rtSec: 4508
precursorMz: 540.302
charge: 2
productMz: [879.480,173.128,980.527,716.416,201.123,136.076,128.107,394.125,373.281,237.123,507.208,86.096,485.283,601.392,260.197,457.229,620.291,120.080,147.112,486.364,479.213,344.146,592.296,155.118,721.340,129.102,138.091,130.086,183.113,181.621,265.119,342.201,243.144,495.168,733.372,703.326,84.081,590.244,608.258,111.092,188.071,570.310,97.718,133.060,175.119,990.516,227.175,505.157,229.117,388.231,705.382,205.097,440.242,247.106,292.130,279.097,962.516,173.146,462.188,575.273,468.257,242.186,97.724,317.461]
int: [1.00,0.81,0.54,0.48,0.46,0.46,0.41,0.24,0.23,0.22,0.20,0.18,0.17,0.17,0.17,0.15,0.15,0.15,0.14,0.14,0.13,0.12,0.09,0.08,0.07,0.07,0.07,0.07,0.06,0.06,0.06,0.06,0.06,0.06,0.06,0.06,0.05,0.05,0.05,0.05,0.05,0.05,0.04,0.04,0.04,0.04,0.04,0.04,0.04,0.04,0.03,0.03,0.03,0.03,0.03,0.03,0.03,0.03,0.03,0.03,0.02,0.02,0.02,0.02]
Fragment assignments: K-NH3 immonium = 84.081, L/I immonium = 86.096, y(1)-H2O = 129.102, y(1)-NH3 = 130.086, Y immonium = 136.076, y(1) = 147.112, a(2) = 173.128, b(2)-H2O = 183.113, b(2) = 201.123, int. IL = 227.175, int. DI = 229.117, int. TY-CO = 237.123, y(2)-H2O = 242.186, int. TY-H2O = 247.106, y(2) = 260.197, int. TY = 265.119, int. YD = 279.097, int. DIL = 342.201, int. DDI = 344.146, y(3) = 373.281, int. YDD = 394.125, y(7)++ = 440.242, int. DDIL = 457.229, b(4) = 479.213, y(4) = 486.364, int. TYDD = 495.168, int. YDDI = 507.208, y(5) = 601.392, y(6) = 716.416, y(7) = 879.480, y(8)-H2O = 962.516, y(8) = 980.527
Sequence: VTYDDILLK [99%]
Modified residues: none
Formula: C50H82N10O16
Calculated monoisotopic mass: 1078.5910 Da
Intensity explained: 75%
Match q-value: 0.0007
Peptide ends: one end was not made by the enzyme

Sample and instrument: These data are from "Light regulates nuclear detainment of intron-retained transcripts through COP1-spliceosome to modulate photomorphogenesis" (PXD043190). organism=Arabidopsis thaliana. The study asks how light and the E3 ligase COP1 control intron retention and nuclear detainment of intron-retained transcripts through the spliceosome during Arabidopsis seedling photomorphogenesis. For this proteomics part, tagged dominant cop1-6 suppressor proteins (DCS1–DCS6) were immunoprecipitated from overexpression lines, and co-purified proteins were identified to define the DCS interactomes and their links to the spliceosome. Experimental condition: genotype: DCS2 overexpression (YFP tag); treatment: immunoprecipitation bait DCS2 (YFP tag). Proteins were cut into peptides with trypsin. Which instrument and fragmentation? Orbitrap Fusion and HCD.